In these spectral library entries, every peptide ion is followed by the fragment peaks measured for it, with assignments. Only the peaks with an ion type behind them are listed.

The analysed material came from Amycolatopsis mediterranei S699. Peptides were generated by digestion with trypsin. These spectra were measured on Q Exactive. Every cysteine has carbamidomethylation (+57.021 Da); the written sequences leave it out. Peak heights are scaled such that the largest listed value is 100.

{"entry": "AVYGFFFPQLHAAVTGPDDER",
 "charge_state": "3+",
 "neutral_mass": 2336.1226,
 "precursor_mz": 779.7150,
 "mzs": [753.3706,304.1612,1167.5359,1030.4796,789.3350,959.4395,827.4019,171.1123,368.1591,1505.7422,826.9003,226.1186,688.2885,888.3989,221.0908,175.1187,352.1636,267.1497,419.1877,1280.6284,339.2014,295.1428,1002.4749,584.2708,391.1967,213.0862,618.3338,547.2969,476.2593],
 "intensities": [100,75,54,54,45,45,40,39,35,30,30,28,27,27,26,24,22,21,19,19,18,14,14,14,12,11,11,11,10],
 "ion": ["y14²⁺","y2","y11","y10","y7","y9","y15²⁺ 13C","b2","internal YGF","y14","y15²⁺","internal PQ","y6","y8","internal YG","y1","internal GFF","internal FF-CO","y3","y12","internal PQL","internal FF","y18²⁺","y11²⁺","b4","internal PD","internal PQLHAA","internal PQLHA","internal PQLH"]}
Confidence in the match: near certain

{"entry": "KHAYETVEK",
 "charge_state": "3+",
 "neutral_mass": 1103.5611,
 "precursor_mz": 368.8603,
 "mzs": [129.1020,84.0811,136.0754,147.1124,102.0551,258.1442,84.0447,249.1339,130.0862,276.1547,476.2708,320.1704,110.0714,375.2241,337.1976,587.3002,483.2338,605.3124],
 "intensities": [100,75,68,47,39,32,28,27,26,23,21,15,15,14,11,10,8,8],
 "ion": ["y1-H2O","immonium K-NH3","immonium Y","y1","immonium E","y2-H2O","immonium E-H2O","b2-NH3","y1-NH3","y2","y4","b3-NH3","immonium H","y3","b3","y5-H2O","b4-NH3","y5"]}
Confidence in the match: near certain

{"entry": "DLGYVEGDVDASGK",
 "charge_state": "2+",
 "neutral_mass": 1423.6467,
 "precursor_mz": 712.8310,
 "mzs": [201.1228,286.1388,877.3867,976.4537,136.0753,229.1177,748.3455,421.2064,1196.5378,193.0968,362.2062,477.2276,449.2029,576.2962,291.1658,221.0907,859.3723,129.1020,1139.5208,204.1342,147.1125],
 "intensities": [100,88,78,67,58,56,55,27,24,24,24,22,22,20,19,17,15,10,10,10,9],
 "ion": ["a2","b3","y9","y10","immonium Y","b2","y8","a4","y12","internal GY-CO","y4","y5","b4","y6","y3","internal GY","y9-H2O","y1-H2O","y11","y2","y1"]}
Confidence in the match: near certain